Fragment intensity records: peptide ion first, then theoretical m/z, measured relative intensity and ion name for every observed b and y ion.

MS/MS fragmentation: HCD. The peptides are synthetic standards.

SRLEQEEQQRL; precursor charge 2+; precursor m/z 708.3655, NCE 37
132.102 | 3 y1 / 244.140 | 43 b2 / 288.203 | 13 y2 / 357.224 | 11 b3 / 416.262 | 13 y3 / 436.709 | 9 b7(2+) / 486.267 | 66 b4 / 544.320 | 54 y4 / 614.326 | 39 b5 / 642.818 | 40 b10(2+) /
664.849 | 10 y10(2+) / 673.363 | 47 y5 / 743.368 | 69 b6 / 802.405 | 44 y6 / 872.411 | 100 b7 / 930.464 | 76 y7 / 1000.469 | 56 b8 / 1059.506 | 83 y8 / 1128.528 | 27 b9 / 1172.591 | 70 y9

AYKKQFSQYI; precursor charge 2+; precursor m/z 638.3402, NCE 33
132.102 | 32 y1 / 235.108 | 35 b2 / 295.165 | 100 y2 / 427.232 | 12 b7(2+) / 491.261 | 16 b8(2+) / 510.256 | 7 y4 / 521.290 | 8 y8(2+) / 572.793 | 13 b9(2+) / 619.356 | 41 b5 / 766.425 | 27 b6 /
853.457 | 17 b7 / 913.478 | 27 y7 / 981.515 | 46 b8 / 1041.573 | 35 y8 / 1144.579 | 10 b9

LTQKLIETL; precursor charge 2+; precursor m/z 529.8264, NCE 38
132.102 | 100 y1 / 215.139 | 63 b2 / 233.150 | 99 y2 / 343.198 | 11 b3 / 362.192 | 3 y3 / 471.293 | 63 b4 / 475.276 | 1 y4 / 584.377 | 73 b5 / 697.461 | 14 b6 / 716.455 | 11 y6 /
826.503 | 15 b7 / 844.514 | 3 y7 / 927.551 | 3 b8 / 945.562 | 3 y8

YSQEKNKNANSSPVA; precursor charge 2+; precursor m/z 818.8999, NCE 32
189.123 | 9 y2 / 251.103 | 8 b2 / 286.176 | 100 y3 / 373.208 | 12 y4 / 508.204 | 10 b4 / 676.315 | 9 b12(2+) / 724.842 | 11 b13(2+) / 774.376 | 10 b14(2+) / 1001.501 | 7 y10 / 1177.560 | 6 b10 /
1264.592 | 9 b11 / 1351.624 | 20 b12

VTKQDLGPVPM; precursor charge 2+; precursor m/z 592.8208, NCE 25
201.123 | 2 b2 / 247.111 | 100 y2 / 420.235 | 2 b8(2+) / 469.769 | 2 b9(2+) / 500.254 | 2 y5 / 685.388 | 4 b6 / 742.409 | 2 b7 / 839.462 | 2 b8 / 938.531 | 32 b9 / 984.518 | 3 y9

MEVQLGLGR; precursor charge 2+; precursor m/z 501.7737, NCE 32
175.119 | 8 y1 / 232.140 | 10 y2 / 261.090 | 100 b2 / 322.198 | 2 y6(2+) / 345.224 | 5 y3 / 360.159 | 15 b3 / 371.732 | 3 y7(2+) / 402.246 | 67 y4 / 488.217 | 5 b4 / 515.330 | 73 y5 /
643.389 | 75 y6 / 742.457 | 91 y7 / 871.500 | 27 y8

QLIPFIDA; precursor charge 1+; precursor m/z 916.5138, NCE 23
242.150 | 3 b2 / 318.166 | 3 y3 / 355.234 | 9 b3 / 562.287 | 100 y5 / 599.355 | 7 b5 / 675.371 | 6 y6 / 712.439 | 12 b6

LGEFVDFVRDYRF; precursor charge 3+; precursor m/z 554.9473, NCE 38
166.086 | 8 y1 / 171.113 | 35 b2 / 300.155 | 7 b3 / 322.187 | 5 y2 / 428.227 | 12 y6(2+) / 485.251 | 100 y3 / 501.761 | 35 y7(2+) / 559.275 | 13 y8(2+) / 600.278 | 11 y4 / 608.809 | 32 y9(2+) /
682.343 | 24 y10(2+) / 746.865 | 15 y11(2+) / 775.375 | 51 y12(2+)